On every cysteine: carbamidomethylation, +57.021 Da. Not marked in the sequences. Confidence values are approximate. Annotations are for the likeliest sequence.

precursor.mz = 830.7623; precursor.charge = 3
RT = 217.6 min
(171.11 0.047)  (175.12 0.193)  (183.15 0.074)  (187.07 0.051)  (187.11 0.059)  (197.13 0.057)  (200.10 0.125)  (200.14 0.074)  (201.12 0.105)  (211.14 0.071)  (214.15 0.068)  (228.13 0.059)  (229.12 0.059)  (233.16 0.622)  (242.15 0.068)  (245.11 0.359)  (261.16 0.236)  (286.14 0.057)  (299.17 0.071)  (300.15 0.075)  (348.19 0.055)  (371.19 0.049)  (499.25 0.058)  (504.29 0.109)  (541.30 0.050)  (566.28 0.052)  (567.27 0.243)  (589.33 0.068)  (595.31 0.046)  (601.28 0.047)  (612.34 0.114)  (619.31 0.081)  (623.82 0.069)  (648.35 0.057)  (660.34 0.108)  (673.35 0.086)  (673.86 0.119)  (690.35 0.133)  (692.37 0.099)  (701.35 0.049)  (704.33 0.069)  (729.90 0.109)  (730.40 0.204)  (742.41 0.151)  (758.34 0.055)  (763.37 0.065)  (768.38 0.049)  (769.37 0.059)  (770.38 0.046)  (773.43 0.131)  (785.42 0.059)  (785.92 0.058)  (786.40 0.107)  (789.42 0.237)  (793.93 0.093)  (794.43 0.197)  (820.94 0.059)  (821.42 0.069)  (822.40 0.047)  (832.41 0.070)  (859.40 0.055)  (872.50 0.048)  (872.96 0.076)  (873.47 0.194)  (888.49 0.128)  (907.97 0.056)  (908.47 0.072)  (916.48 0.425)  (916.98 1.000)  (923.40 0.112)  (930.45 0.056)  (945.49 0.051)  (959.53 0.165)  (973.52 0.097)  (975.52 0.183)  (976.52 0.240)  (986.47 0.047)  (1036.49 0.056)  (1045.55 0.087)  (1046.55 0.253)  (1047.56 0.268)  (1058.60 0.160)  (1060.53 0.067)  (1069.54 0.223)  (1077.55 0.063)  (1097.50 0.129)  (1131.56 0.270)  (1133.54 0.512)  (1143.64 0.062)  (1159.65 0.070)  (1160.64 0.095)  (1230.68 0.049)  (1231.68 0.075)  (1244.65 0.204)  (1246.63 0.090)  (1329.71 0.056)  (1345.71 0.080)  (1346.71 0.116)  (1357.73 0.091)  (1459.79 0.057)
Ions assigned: y(10) = 1133.54; b(10) = 1131.56; y(10)^2+ = 567.27; y(10)-CH4SO = 1069.54; b(11) = 1244.65; y(1) = 175.12; y(8) = 923.40; b(12) = 1357.73; y(11) = 1246.63; b(7) = 832.41; y(15)-NH3^2+ = 821.42; y(11)^2+ = 623.82; b(5) = 589.33; b(9) = 1060.53; y(7) = 763.37; y(6) = 648.35; y(9) = 1036.49; y(8)-CH4SO = 859.40; b(10)^2+ = 566.28; b(8) = 945.49
Top candidate: KFEAIDQIDAILPLCDGVM(+15.99)VAR
Probability correct: 0.99
Mods: oxidation on M19
Molecular formula: C109H180N28O34S2
Error: -0.3 ppm
Share of listed intensity explained: 21%
Bonds covered: 12 of 21
Measured neutral mass: 2489.265 Da
Termini: one end was not made by the enzyme
Order not shown by the fragments: K1-I5, D6-Q7, G17-A21

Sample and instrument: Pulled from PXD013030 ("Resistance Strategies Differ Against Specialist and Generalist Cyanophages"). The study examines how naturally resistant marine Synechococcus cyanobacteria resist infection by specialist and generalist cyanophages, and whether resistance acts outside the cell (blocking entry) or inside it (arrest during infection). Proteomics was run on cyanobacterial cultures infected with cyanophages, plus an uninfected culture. Conditions of this sample: organism: Synechococcus; treatment: cyanophage infection. Digest: trypsin. Setup: Q Exactive, HCD.